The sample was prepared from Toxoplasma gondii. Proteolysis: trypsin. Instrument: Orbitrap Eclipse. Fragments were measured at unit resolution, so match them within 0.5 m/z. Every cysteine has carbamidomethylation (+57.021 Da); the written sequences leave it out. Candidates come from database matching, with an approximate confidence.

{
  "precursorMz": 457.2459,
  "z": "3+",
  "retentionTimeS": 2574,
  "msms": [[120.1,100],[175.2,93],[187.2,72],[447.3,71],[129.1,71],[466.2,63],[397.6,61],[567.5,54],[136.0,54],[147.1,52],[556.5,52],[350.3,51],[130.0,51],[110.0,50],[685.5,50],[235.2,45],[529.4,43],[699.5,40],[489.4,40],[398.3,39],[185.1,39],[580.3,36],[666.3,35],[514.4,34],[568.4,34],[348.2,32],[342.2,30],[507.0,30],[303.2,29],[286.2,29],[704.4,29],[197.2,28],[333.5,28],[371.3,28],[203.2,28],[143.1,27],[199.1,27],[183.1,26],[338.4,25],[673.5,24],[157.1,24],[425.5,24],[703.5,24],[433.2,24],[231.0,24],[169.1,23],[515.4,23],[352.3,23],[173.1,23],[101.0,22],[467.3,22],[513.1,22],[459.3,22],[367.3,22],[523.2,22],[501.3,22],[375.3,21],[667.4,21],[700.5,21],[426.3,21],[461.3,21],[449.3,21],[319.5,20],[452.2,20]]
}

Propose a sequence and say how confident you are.
LPHLLTDNYQR
Posterior probability: 0.99

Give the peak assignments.
y1 at 175.2 | y3 at 466.2 | immonium Y at 136.0 | immonium H at 110.0 | y4 at 580.3 | b3 or y5++ at 348.2 | y2 at 303.2 | y2-NH3 at 286.2 | b6++ at 338.4 | y1-H2O at 157.1 | y3 13C at 467.3 | b4 at 461.3

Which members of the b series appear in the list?
b4 and b6.